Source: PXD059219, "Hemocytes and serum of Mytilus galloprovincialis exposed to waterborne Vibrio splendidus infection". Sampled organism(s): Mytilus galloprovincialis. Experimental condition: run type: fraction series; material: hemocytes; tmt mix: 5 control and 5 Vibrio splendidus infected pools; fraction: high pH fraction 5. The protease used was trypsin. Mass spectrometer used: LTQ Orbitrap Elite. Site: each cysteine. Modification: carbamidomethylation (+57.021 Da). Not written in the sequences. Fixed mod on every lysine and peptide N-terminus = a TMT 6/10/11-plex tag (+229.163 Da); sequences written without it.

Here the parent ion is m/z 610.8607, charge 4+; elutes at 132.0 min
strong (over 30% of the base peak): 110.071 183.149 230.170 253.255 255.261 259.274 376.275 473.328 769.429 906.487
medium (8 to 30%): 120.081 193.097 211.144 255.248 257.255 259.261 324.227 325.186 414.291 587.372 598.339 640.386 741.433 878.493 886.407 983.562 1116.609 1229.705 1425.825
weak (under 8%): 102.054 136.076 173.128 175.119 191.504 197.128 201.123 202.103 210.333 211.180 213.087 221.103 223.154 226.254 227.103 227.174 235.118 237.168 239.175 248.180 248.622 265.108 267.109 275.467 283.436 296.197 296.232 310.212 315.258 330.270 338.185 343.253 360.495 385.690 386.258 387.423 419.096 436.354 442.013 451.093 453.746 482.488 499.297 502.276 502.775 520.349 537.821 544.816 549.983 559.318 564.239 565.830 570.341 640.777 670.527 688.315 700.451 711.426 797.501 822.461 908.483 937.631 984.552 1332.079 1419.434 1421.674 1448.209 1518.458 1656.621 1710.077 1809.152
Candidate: IAPEEHPILLTEAPLNPK
Confidence: 99%
Modifications: only the fixed ones
Formula: C107[13C]8H188N24[15N]2O31
Mass error: -0.2 ppm
Bonds covered: 13 of 17
Organism: Mytilus galloprovincialis
Observed mass: 2439.414 Da
Residues whose order the peaks leave open: P3-E4, L10-T11, E12-A13
Annotation: imm E = 102.054, imm H = 110.071, internal PI-CO = 183.149, internal PI = 211.144, internal PE = 227.103, internal IL = 227.174, intact tag = 230.170, internal HP = 235.118, y2++ = 237.168, internal EH = 267.109, a1 = 315.258, internal PIL = 324.227, internal PLN = 325.186, b1 = 343.253, y1 = 376.275, b2 = 414.291, b6++ = 453.746, y2 = 473.328, y7++ = 499.297, b7++ = 502.276, y3-NH3 = 570.341, y3 = 587.372, b4 = 640.386, y4 = 700.451, a5 = 741.433, b5 = 769.429, y5 = 797.501, b13++ = 822.461, a6 = 878.493, b6 = 906.487, b16++ = 984.552, b9 = 1229.705, b11-H2O = 1425.825